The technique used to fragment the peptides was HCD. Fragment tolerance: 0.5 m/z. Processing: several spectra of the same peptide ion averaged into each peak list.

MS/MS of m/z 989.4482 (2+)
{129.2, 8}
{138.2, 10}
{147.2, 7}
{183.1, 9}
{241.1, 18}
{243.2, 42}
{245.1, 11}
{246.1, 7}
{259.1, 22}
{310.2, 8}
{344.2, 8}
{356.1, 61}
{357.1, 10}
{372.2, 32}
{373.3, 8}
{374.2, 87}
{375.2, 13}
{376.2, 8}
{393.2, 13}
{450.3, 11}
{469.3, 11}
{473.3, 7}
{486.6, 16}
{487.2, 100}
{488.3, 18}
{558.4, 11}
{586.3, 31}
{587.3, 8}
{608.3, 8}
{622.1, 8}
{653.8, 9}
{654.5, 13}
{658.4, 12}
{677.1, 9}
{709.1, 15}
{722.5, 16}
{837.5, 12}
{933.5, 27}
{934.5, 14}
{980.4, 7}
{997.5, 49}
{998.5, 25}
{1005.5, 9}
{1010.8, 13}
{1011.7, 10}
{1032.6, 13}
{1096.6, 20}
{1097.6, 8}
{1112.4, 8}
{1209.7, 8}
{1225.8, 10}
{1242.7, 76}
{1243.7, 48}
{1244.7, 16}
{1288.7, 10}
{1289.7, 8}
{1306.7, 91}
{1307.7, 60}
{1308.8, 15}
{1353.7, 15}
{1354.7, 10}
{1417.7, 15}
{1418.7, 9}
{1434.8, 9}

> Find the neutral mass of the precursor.
Mass (neutral) 1976.882 Da, computed as (m/z − 1.00728) × 2.

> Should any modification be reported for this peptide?
Yes, it has carbamidomethylation on C10 and oxidation on M16.

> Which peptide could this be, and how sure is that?
AEEDVQPLVC[+57.0215]DNGTGM[+15.9949]VK [0.99]

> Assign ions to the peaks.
[(129.2, "y1-H2O"), (147.2, "y1"), (183.1, "b2-H2O"), (393.2, "y3"), (450.3, "y4"), (608.3, "y6"), (653.8, "y12²⁺"), (722.5, "y7"), (837.5, "y8"), (997.5, "y9"), (998.5, "y9 M+1"), (1096.6, "y10"), (1097.6, "y10 M+1"), (1209.7, "y11"), (1288.7, "y12-H2O"), (1306.7, "y12"), (1307.7, "y12 M+1"), (1353.7, "b12-NH3"), (1354.7, "b12-NH3 M+1"), (1417.7, "y13-NH3"), (1418.7, "y13-NH3 M+1"), (1434.8, "y13")]

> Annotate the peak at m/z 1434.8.
The ion y13 gives the peak at m/z 1434.8; it corresponds to the last 13 residues (QPLVCDNGTGMVK), charge 1+.

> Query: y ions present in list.
y1, y3, y4, y6, y7, y8, y9, y10, y11, y12 and y13.